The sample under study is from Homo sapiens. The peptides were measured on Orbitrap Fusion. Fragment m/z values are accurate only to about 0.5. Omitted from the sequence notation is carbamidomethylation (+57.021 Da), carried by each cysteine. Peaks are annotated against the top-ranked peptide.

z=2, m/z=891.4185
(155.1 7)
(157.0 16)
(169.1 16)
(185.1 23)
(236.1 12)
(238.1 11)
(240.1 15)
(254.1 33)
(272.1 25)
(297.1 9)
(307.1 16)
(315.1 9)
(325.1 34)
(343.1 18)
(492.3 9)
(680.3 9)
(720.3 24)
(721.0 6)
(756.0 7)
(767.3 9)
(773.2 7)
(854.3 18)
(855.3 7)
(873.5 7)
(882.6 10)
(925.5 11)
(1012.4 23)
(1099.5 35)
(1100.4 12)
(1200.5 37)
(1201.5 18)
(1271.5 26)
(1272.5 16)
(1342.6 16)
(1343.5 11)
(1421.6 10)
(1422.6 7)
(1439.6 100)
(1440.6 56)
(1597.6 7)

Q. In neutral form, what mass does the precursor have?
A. From (m/z − 1.00728) × 2 we get 1780.822 Da.

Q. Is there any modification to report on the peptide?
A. Yes, list a heavy SILAC label on K19.

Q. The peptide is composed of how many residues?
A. A total of 19 residues.

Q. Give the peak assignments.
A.
y1 +K[+8.0142]	155.1
y4 +SSY	492.3
y6 +ST	680.3
y7 +S	767.3
y8 +S	854.3
y9 +A	925.5
y10 +S	1012.4
y11 +S	1099.5
y12 +T	1200.5
y13 +A	1271.5
y14 +A	1342.6
y15 +P	1439.6
y15++	720.3
y16++ +A	756.0
y17 +S	1597.6
b2 +SP	185.1
b3 +S	272.1
b4 +A	343.1
y15-H2O	1421.6
b3-H2O	254.1
b4-H2O	325.1
a2	157.0
a4	315.1
precursor-H2O++	882.6
y8 13C	855.3
y11 13C	1100.4
y12 13C	1201.5
y14 13C	1343.5
y15 13C	1440.6

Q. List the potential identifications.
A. SPSAPAATSSASSSTSSYK[+8.0142]
Confidence: near certain, 99%

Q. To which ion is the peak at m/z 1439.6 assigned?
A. For m/z 1439.6, the assignment is y15: the last 15 residues (PAATSSASSSTSSYK), charge 1+.